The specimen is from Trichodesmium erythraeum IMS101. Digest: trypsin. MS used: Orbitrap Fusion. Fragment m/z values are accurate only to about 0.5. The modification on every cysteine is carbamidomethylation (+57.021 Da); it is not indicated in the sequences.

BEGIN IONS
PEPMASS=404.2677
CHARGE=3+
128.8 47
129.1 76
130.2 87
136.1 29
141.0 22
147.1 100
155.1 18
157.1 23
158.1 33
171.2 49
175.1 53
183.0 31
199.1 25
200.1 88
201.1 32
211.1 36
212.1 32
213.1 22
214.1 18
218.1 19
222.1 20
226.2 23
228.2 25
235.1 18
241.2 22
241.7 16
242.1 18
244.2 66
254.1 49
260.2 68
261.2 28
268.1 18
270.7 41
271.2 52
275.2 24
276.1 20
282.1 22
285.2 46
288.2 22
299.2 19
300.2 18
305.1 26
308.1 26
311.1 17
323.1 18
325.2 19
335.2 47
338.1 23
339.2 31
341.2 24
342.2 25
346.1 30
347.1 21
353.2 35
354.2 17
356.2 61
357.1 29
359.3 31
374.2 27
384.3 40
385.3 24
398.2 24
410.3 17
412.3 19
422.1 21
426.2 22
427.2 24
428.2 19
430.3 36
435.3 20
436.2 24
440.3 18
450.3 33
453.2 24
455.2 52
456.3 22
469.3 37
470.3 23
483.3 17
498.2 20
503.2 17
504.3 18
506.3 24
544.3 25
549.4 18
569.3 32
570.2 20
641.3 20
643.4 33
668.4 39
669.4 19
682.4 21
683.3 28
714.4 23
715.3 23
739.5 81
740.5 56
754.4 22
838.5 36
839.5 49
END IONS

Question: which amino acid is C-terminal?
K (lysine).

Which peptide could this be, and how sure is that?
{"GGVGILAGVKVLK": "99%"}

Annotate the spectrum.
129.1 y1-H2O, 147.1 y1, 260.2 y2, 271.2 b4, 285.2 b7²⁺, 359.3 y3, 384.3 b5, 643.4 y6, 714.4 y7

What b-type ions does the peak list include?
b4, b5 and b7.

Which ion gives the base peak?
That peak, m/z 147.1, is y1: the last residue (K), charge 1+.

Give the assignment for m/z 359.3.
For m/z 359.3, the assignment is y3: the last 3 residues (VLK), charge 1+.

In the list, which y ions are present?
y1, y2, y3, y6 and y7.